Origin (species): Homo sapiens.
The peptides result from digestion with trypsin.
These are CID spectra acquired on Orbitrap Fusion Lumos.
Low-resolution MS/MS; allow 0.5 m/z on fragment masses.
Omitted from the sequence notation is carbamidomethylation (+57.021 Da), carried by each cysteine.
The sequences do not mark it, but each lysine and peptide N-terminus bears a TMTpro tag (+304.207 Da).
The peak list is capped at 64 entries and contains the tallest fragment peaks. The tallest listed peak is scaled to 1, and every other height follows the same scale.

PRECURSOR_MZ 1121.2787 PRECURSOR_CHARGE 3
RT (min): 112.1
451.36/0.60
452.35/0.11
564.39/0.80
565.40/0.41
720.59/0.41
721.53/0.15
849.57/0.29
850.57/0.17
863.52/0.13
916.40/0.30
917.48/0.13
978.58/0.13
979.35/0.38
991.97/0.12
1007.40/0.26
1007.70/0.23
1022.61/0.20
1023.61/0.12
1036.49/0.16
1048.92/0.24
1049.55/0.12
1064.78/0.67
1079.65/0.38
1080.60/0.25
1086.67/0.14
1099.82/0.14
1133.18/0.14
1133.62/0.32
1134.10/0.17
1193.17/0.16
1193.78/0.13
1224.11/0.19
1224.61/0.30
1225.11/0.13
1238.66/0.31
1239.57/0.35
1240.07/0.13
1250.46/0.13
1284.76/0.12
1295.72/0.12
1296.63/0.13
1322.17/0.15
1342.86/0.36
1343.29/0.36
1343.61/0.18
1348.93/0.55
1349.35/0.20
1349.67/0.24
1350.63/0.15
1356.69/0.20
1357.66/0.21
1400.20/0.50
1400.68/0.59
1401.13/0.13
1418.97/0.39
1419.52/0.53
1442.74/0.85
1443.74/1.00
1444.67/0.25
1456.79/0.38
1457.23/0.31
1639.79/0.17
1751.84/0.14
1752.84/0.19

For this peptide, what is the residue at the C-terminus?
That is lysine (K).

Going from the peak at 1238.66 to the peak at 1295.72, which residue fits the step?
The peaks are 57.06 apart, matching glycine (G) with residue mass 57.02.

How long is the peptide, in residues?
It contains 25 residues.

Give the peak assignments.
y1 = 451.36, y2 = 564.39, y4 = 720.59, y5 = 849.57, y6 = 978.58, y7 = 1079.65, y22^2 = 1348.93, b6 = 1022.61, b8 = 1238.66, b9 = 1295.72, b10 = 1442.74, b13 = 1751.84, b15^2 = 991.97, b21^2 = 1322.17, b23^2 = 1400.20, b18-H2O^2 = 1133.18, y1 M+1 = 452.35, y4 M+1 = 721.53, y5 M+1 = 850.57, b6 M+1 = 1023.61, y7 M+1 = 1080.60, b13 M+1 = 1752.84

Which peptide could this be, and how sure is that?
IFTDLQSEGFPVIETSTLTEEGVIK
Confidence: 0.99

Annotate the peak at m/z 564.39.
mz=564.39; ion=y2; description=the last 2 residues (IK), charge 1+